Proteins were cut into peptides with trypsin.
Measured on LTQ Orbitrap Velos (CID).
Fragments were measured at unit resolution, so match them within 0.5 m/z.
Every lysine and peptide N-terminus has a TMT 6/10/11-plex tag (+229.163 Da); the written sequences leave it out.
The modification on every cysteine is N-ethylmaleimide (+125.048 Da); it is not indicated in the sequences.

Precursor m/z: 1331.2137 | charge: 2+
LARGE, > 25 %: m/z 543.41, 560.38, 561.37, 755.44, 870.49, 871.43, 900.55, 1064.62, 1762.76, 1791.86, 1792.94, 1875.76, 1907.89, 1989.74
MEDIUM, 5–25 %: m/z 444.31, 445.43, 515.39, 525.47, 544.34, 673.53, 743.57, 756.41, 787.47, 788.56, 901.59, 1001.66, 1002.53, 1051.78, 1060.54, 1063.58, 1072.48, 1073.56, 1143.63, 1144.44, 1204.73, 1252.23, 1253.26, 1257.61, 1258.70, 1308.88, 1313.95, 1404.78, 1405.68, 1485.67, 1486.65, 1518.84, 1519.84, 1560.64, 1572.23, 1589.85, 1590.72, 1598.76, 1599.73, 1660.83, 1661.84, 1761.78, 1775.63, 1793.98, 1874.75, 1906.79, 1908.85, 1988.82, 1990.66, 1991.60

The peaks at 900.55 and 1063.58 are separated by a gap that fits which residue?
For a gap of 163.03, the match is tyrosine (Y), with residue mass 163.06.

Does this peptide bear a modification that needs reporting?
No, none.

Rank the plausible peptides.
* LTVPDDMAANCIYLNIPSK [99%]

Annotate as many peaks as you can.
- b2, 444.31
- b2 isotope, 445.43
- a3, 515.39
- b3-H2O, 525.47
- b3, 543.41
- b3 isotope, 544.34
- y3, 560.38
- y3 isotope, 561.37
- y4, 673.53
- b5, 755.44
- b5 isotope, 756.41
- y5, 787.47
- y5 isotope, 788.56
- b6, 870.49
- b6 isotope, 871.43
- y6, 900.55
- y6 isotope, 901.59
- b7, 1001.66
- y7, 1063.58
- b8, 1072.48
- b8 isotope, 1073.56
- b9, 1143.63
- b9 isotope, 1144.44
- b10, 1257.61
- b10 isotope, 1258.70
- y9, 1404.78
- b11, 1485.67
- y10, 1518.84
- y11, 1589.85
- y11 isotope, 1590.72
- b12, 1598.76
- y12, 1660.83
- y12 isotope, 1661.84
- b13, 1761.78
- y13, 1791.86
- b15, 1988.82

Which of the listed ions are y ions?
y3, y4, y5, y6, y7, y9, y10, y11, y12 and y13.

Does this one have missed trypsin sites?
Zero.

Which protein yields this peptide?
N(G),N(G)-dimethylarginine dimethylaminohydrolase 1 (Ddah1, Q9CWS0), residues 212 to 230.

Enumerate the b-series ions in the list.
b2, b3, b5, b6, b7, b8, b9, b10, b11, b12, b13 and b15.